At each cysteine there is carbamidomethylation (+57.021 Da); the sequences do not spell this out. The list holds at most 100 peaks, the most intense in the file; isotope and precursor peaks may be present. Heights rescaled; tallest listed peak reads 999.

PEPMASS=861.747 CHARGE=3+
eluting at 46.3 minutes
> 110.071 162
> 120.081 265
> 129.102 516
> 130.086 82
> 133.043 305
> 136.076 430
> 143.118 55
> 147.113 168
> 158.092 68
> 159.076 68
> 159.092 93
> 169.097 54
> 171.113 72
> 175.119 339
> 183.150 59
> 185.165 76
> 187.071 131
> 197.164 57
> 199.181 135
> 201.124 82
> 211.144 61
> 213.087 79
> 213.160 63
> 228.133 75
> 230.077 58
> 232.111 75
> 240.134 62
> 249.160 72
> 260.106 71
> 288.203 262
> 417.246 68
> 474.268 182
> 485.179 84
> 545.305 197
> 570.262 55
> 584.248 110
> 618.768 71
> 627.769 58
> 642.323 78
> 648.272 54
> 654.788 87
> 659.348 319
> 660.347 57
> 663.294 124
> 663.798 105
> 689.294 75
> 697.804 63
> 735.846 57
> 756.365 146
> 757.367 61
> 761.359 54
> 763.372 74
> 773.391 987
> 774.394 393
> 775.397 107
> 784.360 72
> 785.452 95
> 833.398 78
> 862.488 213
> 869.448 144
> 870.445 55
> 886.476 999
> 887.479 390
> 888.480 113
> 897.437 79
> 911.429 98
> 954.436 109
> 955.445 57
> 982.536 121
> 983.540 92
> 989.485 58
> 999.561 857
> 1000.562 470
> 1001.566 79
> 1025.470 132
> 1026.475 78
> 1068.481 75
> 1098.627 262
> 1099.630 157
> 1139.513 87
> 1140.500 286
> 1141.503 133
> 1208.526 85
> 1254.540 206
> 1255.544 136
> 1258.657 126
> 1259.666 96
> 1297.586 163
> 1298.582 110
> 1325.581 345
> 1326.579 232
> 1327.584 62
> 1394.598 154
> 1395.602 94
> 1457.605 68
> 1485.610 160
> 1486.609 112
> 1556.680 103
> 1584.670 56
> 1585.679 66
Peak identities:
886.476: y8
773.391: y7
999.561: y9
1000.562: y9 M+1
136.076: imm Y
774.394: y7 M+1
887.479: y8 M+1
1325.581: b12
175.119: y1
659.348: y6
133.043: imm C(cam)
1140.500: b10
120.081: imm F
288.203: y2
1098.627: y10
1326.579: b12 M+1
1254.540: b11
545.305: y5
474.268: y4
1297.586: a12
1485.610: b13
1099.630: y10 M+1
756.365: y7-NH3
869.448: y8-NH3
1255.544: b11 M+1
1141.503: b10 M+1
1025.470: b9
187.071: b2
1258.657: y11
663.294: b12^2+
982.536: y9-NH3
888.480: y8 M+2
1486.609: b13 M+1
1298.582: a12 M+1
954.436: b17-NH3^2+
775.397: y7 M+2
663.798: b12^2+ M+1
1556.680: a14
1259.666: y11 M+1
983.540: y9-NH3 M+1
1139.513: b21-H2O^2+
1001.566: y9 M+2
1026.475: b9 M+1
642.323: y6-NH3
185.165: VL-CO internal
228.133: LN internal
232.111: CV-CO internal
763.372: b7
618.768: b11-H2O^2+
260.106: CV internal
417.246: y3
158.092: y1-NH3
1457.605: a13
159.076: a2
1585.679: b14 M+1
213.160: VL internal
1327.584: b12 M+2
757.367: y7-NH3 M+1
230.077: DN internal
627.769: b11^2+
660.347: y6 M+1
1584.670: b14
870.445: y8-NH3 M+1
Likeliest peptide: ADGSYIRFDDNACVLLNNAGELR
ID confidence: 99%
Mods: only the fixed ones
Elemental formula: C109H171N33O38S
Calculated monoisotopic mass: 2582.2183 Da
Share of listed intensity explained: 77%
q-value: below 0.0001
Protein match: Large ribosomal subunit protein uL14 (rplN, A0A0H5B628)
Protein's organism: Prevotella intermedia

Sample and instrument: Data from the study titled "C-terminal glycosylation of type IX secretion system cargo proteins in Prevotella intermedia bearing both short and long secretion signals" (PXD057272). The sample was sourced from Prevotella intermedia ATCC 25611 = DSM 20706. Experimental condition: strain: ATCC 25611; medium: brain-heart infusion and tryptic soy broth with hemin, vitamin K and cysteine; time: 24 h growth. The digest was prepared with trypsin. Acquisition instrument: Orbitrap Fusion Lumos.